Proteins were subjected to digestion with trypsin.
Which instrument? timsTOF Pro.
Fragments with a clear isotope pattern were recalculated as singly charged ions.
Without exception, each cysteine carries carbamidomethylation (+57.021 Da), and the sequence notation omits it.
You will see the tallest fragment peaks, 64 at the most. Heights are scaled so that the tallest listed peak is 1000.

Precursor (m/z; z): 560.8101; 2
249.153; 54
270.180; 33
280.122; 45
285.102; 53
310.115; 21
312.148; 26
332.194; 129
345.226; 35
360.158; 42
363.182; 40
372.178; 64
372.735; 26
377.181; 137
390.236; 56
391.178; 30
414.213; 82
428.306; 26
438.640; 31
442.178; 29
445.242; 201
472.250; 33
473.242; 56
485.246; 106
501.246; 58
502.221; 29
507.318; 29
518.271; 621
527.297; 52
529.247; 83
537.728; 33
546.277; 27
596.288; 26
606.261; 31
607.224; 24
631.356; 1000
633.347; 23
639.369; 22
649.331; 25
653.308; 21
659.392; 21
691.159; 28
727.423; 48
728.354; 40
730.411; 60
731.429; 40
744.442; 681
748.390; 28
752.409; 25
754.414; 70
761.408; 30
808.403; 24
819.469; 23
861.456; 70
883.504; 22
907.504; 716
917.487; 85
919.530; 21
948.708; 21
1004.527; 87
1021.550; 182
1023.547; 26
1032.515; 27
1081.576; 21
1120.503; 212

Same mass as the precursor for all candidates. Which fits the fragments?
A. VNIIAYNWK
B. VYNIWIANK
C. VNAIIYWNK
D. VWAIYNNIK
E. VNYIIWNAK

(E)
How many b and y ions match? 2 for A, 5 for B, 2 for C, 2 for D and 7 for E.

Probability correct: 0.99
Marked peaks:
y(3)	332.19
y(4)	518.27
y(5)	631.36
y(6)	744.44
y(7)	907.50
y(8)	1021.55
b(3)	377.18
y(4)-NH3	501.25
y(6)-NH3	727.42
y(8)-NH3	1004.53
b(3)-NH3	360.16
b(4)-H2O	472.25
b(4)-NH3	473.24
int. YII	390.24
int. IWN	414.21
int. IIWN	527.30